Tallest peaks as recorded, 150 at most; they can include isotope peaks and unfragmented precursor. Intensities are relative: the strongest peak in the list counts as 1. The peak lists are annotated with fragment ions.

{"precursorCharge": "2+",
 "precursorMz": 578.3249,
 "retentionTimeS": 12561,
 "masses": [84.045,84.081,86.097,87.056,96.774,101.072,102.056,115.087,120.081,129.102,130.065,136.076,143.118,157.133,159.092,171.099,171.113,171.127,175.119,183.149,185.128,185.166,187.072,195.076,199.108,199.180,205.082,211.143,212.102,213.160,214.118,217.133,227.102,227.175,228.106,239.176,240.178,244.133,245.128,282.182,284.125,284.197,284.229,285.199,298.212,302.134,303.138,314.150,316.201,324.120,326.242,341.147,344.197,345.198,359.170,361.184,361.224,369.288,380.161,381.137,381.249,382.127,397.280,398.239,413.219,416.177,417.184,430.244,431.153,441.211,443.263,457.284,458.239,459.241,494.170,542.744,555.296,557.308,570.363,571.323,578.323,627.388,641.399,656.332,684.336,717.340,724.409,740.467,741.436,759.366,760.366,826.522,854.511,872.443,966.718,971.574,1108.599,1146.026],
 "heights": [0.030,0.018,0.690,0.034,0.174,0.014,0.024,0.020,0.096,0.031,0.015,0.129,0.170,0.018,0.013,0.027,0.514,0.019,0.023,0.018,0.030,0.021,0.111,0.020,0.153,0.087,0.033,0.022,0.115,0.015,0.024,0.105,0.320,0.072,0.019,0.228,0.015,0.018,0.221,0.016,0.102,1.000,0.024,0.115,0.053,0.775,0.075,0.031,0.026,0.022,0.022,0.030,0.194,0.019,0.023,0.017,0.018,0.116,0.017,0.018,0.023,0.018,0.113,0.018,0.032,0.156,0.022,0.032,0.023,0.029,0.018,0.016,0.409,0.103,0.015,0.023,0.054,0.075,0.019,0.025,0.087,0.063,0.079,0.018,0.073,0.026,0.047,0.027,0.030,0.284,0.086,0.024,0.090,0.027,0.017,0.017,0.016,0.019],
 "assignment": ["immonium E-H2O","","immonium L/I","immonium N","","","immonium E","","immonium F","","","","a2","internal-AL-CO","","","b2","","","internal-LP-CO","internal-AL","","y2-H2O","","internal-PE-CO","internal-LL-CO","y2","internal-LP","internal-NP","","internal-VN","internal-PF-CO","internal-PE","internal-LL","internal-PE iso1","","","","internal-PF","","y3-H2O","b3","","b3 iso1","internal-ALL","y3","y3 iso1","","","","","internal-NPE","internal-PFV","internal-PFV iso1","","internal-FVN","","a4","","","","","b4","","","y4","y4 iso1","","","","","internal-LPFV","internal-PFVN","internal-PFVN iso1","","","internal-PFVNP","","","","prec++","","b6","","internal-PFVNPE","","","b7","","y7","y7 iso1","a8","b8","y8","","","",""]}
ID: VALLPFVNPEG
Probability correct: 99%
Error: +1.5 ppm | Backbone bonds with an ion: 7 of 10 | Observed mass: 1154.635 Da

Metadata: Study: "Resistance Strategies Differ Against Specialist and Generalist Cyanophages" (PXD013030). The sample: organism: Synechococcus; treatment: cyanophage infection. The protease here was trypsin. Instrument: Q Exactive; fragmentation: HCD.